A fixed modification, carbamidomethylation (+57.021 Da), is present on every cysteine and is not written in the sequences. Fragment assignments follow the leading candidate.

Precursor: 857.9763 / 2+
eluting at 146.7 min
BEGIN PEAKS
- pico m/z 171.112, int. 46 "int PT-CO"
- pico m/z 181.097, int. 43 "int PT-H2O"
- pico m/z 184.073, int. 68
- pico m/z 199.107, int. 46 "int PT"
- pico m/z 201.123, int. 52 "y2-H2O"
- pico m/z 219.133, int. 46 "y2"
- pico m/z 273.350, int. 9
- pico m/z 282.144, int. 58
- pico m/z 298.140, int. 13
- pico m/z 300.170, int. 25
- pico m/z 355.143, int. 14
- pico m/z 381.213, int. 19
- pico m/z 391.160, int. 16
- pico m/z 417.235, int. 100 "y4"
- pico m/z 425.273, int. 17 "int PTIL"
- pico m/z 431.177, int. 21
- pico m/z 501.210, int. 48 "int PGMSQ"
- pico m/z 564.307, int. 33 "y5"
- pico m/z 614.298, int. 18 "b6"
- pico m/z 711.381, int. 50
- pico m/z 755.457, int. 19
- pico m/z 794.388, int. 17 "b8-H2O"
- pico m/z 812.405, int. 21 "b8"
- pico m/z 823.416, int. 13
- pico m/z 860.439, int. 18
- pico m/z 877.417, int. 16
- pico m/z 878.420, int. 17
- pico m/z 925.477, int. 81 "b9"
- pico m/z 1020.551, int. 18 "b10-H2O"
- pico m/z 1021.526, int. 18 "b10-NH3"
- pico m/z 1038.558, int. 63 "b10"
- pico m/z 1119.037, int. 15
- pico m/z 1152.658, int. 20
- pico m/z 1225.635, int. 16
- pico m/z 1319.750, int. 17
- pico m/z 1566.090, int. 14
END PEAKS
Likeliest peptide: IPGMSQPTILLFPTTV (prob. 90%)
Mods: none | Theoretical neutral mass: 1713.9375 Da | Precursor mass error: +0.3 ppm | Explained intensity: 59% | Cleavages seen: 7 of 15 | Cleavage: one end was not made by the enzyme

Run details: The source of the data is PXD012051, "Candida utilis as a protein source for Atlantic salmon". The sample was taken from Salmo salar. The sample: material: blood plasma. Enzymatic digestion was performed using trypsin. Instrument for these spectra: Q Exactive.